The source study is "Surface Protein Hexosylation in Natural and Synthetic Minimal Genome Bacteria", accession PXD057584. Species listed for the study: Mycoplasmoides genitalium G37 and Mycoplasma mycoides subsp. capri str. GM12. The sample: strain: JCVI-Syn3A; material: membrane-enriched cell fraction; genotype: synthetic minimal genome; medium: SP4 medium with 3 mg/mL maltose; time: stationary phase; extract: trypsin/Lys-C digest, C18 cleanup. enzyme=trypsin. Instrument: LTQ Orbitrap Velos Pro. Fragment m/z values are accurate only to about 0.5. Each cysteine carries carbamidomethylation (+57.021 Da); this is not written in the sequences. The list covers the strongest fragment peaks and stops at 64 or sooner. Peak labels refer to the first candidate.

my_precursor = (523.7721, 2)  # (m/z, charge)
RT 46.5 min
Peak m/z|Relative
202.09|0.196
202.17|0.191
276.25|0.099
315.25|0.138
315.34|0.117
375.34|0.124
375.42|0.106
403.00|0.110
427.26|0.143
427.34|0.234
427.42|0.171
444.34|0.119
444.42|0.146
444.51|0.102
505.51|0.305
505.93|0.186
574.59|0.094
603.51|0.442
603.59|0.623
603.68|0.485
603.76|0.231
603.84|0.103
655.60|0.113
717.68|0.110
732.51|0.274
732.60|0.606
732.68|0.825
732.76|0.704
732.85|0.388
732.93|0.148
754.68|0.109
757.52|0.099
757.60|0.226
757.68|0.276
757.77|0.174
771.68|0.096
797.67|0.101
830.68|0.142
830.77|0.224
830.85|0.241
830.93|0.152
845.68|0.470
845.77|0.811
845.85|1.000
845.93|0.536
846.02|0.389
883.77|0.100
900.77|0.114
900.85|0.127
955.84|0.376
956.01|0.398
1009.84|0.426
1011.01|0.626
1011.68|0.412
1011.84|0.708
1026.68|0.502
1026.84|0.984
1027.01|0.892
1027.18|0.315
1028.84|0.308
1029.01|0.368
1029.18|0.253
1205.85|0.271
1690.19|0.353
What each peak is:
| m/z | ion |
|---|---|
| 276.25 | y2 +EK |
| 375.34 | y3 +V |
| 603.59 | y5 +EV |
| 732.68 | y6 +E |
| 845.85 | y7 +L |
| 202.17 | b2 +SN |
| 315.25 | b3 +L |
| 444.42 | b4 +E |
| 771.68 | b7 +EVV |
| 900.85 | b8 +E |
| 427.34 | b4-NH3 |
| 655.60 | b6-NH3 |
| 754.68 | b7-NH3 |
| 883.77 | b8-NH3 |
Peptide: SNLEEVVEK
ID confidence: 0.90
Mods: none | Molecular formula: C44H75N11O18 | Calculated mass: 1045.5292 Da | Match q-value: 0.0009 | Protein: Peptide chain release factor 1 (prfA, Q6MU89) | Protein positions: 43-51 | Neutral mass: 1045.530 Da | Residues the ladder does not order: S1-N2, E5-V6